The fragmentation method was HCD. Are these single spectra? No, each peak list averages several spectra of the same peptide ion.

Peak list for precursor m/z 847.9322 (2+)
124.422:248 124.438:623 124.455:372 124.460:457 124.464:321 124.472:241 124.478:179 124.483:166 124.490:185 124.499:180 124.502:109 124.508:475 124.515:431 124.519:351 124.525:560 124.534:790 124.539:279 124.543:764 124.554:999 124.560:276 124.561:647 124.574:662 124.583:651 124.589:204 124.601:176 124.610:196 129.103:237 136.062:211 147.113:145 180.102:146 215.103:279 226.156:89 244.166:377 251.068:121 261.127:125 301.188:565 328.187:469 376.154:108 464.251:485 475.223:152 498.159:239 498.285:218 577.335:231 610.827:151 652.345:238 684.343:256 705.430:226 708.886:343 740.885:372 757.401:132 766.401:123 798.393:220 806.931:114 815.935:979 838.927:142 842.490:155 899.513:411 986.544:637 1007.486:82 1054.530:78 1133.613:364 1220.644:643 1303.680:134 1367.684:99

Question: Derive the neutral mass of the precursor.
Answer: Multiplying (m/z − 1.00728) by 2 gives a neutral mass of 1693.850 Da.

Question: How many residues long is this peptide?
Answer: 15 residues.

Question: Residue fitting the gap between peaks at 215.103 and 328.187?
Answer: The two peaks differ by 113.084; this matches leucine or isoleucine (L/I), residue mass 113.084.

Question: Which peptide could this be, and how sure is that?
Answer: VDLM[+15.9949]SFSGHKIYGPK
Probability correct: 99%

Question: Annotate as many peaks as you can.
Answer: y1-H2O (129.103) | y1 (147.113) | b2 (215.103) | y2-H2O (226.156) | y2 (244.166) | y3 (301.188) | b3 (328.187) | int(DLM[+15.9949]) (376.154) | y4 (464.251) | b4 (475.223) | y5 (577.335) | y11 2+ (610.827) | y12-CH4SO 2+ (652.345) | y12 2+ (684.343) | y6 (705.430) | y13-CH4SO 2+ (708.886) | y13 2+ (740.885) | y14-CH4SO 2+ (766.401) | y14 2+ (798.393) | parent-CH4SO 2+ (815.935) | parent-H2O 2+ (838.927) | y7 (842.490) | y8 (899.513) | y9 (986.544) | b10-CH4SO (1054.530) | y10 (1133.613) | y11 (1220.644) | y12-CH4SO (1303.680) | y12 (1367.684)

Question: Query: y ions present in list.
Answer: y1, y2, y3, y4, y5, y6, y7, y8, y9, y10, y11, y12, y13 and y14.

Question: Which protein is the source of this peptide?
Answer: Cysteine desulfurase IscS (iscS, P0A6B7), residues 197 to 211.